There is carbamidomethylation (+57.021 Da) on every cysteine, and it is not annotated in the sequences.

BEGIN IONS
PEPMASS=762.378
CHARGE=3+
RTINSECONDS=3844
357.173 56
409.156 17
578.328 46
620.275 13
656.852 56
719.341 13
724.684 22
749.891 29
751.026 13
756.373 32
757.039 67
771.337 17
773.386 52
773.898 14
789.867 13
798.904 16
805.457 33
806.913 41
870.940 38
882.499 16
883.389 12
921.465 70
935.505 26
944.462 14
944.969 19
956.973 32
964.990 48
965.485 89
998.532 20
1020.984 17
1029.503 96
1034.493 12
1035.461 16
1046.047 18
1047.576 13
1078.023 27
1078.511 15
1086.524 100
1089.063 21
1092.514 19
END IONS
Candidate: INESTQNWHQLENIGNFIK 99%
Modifications: none
Calculated mass: 2284.1236 Da
Explained intensity: 61%
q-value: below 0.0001
Measured neutral mass: 2284.112 Da
Order not fixed by the main ion series: H9-Q10, L11-E12, N13-I14, G15-K19
Peak labels:
b3: 357.173
y5: 578.328
y11²⁺: 656.852
y18³⁺: 724.684
y12²⁺: 749.891
parent-H2O³⁺: 756.373
y7: 805.457
y13²⁺: 806.913
y14²⁺: 870.940
y15²⁺: 921.465
y16²⁺: 964.990
y16²⁺ 13C: 965.485
y17-NH3²⁺: 1020.984
y17²⁺: 1029.503
y9: 1047.576
y18²⁺: 1086.524

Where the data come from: The sample was prepared from Homo sapiens. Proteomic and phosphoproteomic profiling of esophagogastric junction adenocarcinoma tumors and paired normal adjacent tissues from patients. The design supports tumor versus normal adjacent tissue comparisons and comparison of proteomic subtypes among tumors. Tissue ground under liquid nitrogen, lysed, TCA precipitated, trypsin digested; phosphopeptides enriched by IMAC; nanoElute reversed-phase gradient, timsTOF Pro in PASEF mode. Conditions of this sample: material: esophagogastric junction tissue. Digestion enzyme: trypsin.